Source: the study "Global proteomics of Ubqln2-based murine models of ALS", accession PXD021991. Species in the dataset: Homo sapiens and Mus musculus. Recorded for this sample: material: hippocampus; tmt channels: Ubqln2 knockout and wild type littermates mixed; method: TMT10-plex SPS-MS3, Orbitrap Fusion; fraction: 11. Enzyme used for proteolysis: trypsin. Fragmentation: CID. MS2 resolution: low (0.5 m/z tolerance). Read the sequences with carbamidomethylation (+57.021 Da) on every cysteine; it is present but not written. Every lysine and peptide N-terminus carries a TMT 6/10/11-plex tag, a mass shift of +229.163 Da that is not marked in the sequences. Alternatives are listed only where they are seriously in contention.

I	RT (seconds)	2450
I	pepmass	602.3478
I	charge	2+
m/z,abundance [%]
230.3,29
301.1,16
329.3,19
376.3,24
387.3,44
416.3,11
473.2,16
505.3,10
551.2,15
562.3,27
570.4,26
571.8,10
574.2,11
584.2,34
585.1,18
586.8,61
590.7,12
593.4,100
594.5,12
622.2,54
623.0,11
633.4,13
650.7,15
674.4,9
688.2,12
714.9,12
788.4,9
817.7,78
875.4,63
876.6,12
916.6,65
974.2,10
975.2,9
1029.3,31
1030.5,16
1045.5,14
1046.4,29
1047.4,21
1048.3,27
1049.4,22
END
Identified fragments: 301.1 is a1; 329.3 is b1; 387.3 is y3; 416.3 is b2; 570.4 is y5-NH3; 593.4 is p-H2O 2+; 674.4 is y6; 788.4 is y7; 817.7 is b6; 875.4 is y8; 876.6 is y8 isotope; 916.6 is b7
First choice: VSNSAEVIR
Conf.: 99%
Modifications: only the fixed ones; Theoretical neutral mass: 1202.6822 Da; Cleavages seen: 5 of 8; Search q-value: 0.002; Taxon: Mus musculus; Neutral mass: 1202.681 Da; Stretches of unproven order: S4-E6, I8-R9